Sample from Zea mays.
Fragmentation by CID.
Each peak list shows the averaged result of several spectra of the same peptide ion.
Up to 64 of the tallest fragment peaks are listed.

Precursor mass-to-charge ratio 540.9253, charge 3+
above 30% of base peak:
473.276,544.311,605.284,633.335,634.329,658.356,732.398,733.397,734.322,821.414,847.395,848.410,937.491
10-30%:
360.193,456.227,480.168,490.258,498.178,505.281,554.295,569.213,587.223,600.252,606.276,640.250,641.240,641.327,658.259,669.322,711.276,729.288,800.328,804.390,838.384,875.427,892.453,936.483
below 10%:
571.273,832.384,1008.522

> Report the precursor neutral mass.
The value is 1619.754 Da, the product of (m/z − 1.00728) and 3.

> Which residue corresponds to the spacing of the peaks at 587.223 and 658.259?
Spacing 71.036 -> alanine (A), residue mass 71.037.

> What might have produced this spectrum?
EEEQAAAAYNALQGR, 99%

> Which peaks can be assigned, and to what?
360.193 y3 | 473.276 y4 | 544.311 y5 | 658.356 y6 | 821.414 y7 | 892.453 y8 | 587.223 b5 | 658.259 b6 | 729.288 b7 | 800.328 b8 | 641.327 y6-NH3 | 804.390 y7-NH3 | 875.427 y8-NH3 | 498.178 b4-H2O | 569.213 b5-H2O | 640.250 b6-H2O | 641.240 b6-NH3 | 711.276 b7-H2O